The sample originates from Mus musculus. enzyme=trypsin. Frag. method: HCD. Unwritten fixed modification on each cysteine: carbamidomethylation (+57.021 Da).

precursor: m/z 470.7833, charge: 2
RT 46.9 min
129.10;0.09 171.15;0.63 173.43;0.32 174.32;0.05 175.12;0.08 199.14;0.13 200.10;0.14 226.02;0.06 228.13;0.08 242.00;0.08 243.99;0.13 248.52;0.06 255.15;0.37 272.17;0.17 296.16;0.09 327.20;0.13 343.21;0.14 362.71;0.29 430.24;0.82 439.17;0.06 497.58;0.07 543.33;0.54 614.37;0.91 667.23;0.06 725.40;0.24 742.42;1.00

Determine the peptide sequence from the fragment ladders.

The neutral mass is 939.552 Da for the 2+ precursor at m/z 470.7833.

The y series is read from the C-terminus and starts from water plus a proton (19.018):
y1 175.12: +156.10 = R
y2 272.17: +97.05 = P
y3 343.21: +71.04 = A
y4 430.24: +87.03 = S
y5 543.33: +113.09 = L/I
y6 614.37: +71.04 = A
y7 742.42: +128.05 = Q
From the final y ion to the whole peptide (MH+): 198.14 = a gap consistent with V + V

Beginning at a proton (1.007), read the b ions from the N-terminus:
b2 199.14: +198.13 = a gap consistent with V + V
b3 327.20: +128.06 = Q

Partial sequence: <198.13>QALSAPR. Mass does not tell L from I, so L stands for either.

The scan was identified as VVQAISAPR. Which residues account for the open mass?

VV accounts for the 198.13 gap (calc. 198.137).
The whole peptide comes to 939.550 Da, against 939.552 measured.

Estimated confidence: almost certain, 99%
Interpreted peaks: 742.42 = y7; 614.37 = y6; 430.24 = y4; 171.15 = a2; 543.33 = y5; 255.15 = y2-NH3; 362.71 = y7-H2O^2; 725.40 = y7-NH3; 272.17 = y2; 343.21 = y3; 200.10 = internal QA; 199.14 = b2; 327.20 = b3; 228.13 = internal VQ; 175.12 = y1